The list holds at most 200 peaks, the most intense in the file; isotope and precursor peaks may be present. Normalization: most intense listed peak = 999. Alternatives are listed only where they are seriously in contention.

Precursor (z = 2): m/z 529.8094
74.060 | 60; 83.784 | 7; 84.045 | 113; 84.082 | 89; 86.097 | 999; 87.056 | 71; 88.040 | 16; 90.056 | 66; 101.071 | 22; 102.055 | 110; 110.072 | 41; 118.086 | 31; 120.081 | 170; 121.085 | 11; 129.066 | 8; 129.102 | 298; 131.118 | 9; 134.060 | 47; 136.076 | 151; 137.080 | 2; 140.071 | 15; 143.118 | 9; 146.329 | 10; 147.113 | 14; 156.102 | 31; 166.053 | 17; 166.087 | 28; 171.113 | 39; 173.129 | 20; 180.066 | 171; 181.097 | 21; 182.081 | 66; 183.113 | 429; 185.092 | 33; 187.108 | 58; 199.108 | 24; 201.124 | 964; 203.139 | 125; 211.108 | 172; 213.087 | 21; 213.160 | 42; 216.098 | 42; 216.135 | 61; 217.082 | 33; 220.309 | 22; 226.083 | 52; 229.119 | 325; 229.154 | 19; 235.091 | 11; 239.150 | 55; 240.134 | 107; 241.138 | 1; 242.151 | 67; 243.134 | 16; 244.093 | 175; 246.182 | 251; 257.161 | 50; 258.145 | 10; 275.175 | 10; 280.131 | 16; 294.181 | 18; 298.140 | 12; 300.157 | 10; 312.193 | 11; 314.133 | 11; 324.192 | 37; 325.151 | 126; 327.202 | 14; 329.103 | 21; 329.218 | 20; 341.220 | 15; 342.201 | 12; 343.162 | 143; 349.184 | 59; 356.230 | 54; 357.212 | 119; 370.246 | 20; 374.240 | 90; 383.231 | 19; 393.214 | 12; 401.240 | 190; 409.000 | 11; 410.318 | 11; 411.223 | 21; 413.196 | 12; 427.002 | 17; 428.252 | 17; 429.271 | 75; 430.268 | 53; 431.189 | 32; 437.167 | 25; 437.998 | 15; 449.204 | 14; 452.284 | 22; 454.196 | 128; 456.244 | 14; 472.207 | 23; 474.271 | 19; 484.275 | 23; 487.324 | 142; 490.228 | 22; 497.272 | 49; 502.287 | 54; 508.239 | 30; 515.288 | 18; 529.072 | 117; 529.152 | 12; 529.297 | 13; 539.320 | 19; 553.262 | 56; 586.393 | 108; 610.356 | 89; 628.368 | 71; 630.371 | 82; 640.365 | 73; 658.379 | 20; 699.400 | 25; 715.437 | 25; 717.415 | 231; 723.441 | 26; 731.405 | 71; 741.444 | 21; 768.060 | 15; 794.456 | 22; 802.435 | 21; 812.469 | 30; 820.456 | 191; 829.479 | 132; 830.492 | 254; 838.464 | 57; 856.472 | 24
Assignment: EVISKTPTLA
Probability: 99%
Explained intensity: 46%
Bonds covered: 6 of 9
Protein: CREB3 regulatory factor (CREBRF, Q8IUR6)
Organism: Homo sapiens
Ions assigned:
imm T: 74.06
imm E-H2O: 84.05
imm K-NH3: 84.08
imm L/I: 86.10
y1+: 90.06
a1+: 102.06
internal TP-CO: 171.11
internal TP-H2O: 181.10
internal TP: 199.11
a2+: 201.12
y2+: 203.14
b2-H2O+: 211.11
internal VI: 213.16
internal SK: 216.14
b2+: 229.12
internal PTL-H2O: 294.18
internal TPT: 300.16
internal PTL: 312.19
b3-H2O+: 324.19
internal KTP: 327.20
internal ISK: 329.22
b3+: 342.20
y4-H2O+: 383.23
y4+: 401.24
b4-H2O+: 411.22
internal KTPT: 428.25
internal ISKT: 430.27
y5-H2O+: 484.28
y5+: 502.29
b5-H2O+: 539.32
b6-H2O+: 640.37
b6+: 658.38
y7-H2O+: 699.40
y7+: 717.42
y8+: 830.49
b8-H2O+: 838.46
b8+: 856.47

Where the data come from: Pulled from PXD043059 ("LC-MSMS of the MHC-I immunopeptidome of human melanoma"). Sample organism: Homo sapiens. Experimental condition: extract: MHC class I immunoprecipitated peptides. The peptides were analyzed without enzymatic digestion. Tandem mass spectra were obtained on orbitrap.